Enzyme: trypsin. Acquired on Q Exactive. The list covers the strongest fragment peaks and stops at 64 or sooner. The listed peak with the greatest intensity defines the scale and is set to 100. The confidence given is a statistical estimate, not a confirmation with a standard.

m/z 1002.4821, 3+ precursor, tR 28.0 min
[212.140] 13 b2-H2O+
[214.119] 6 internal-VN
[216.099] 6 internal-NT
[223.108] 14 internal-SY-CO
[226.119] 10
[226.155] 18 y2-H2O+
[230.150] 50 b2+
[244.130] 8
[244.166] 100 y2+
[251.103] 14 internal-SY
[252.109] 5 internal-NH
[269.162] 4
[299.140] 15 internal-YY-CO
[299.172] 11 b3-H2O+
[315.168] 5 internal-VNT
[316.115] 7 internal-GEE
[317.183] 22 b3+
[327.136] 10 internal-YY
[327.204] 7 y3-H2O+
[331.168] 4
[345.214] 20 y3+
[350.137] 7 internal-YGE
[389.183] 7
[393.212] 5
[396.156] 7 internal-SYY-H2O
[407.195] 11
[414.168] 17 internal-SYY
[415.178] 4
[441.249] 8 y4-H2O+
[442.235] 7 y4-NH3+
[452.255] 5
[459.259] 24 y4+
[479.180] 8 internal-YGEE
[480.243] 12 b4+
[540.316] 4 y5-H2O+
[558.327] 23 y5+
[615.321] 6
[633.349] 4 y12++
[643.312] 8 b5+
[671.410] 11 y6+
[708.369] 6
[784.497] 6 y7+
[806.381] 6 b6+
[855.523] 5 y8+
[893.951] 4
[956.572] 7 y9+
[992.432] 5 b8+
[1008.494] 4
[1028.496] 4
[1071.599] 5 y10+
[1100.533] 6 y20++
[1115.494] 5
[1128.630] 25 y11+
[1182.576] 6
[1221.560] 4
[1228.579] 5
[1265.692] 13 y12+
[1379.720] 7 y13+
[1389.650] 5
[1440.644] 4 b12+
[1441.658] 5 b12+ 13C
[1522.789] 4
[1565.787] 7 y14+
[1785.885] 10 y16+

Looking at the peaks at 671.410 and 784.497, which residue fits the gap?
The difference is 113.087, which corresponds to leucine or isoleucine (L/I), residue mass 113.084.

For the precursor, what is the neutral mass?
Neutral mass = 3 × (m/z − 1.00728) = 3004.424 Da.

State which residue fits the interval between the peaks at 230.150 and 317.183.
The match is serine (S): gap 87.033, residue mass 87.032.

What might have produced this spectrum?
TKSYYYGEEVGYWNHGDTALIVNTPK, almost certain

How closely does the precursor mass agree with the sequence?
Taking 1002.4820 as the calculated m/z, the error equals +0.1 ppm.

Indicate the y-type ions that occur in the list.
y2, y3, y4, y5, y6, y7, y8, y9, y10, y11, y12, y13, y14, y16 and y20.

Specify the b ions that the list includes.
b2, b3, b4, b5, b6, b8 and b12.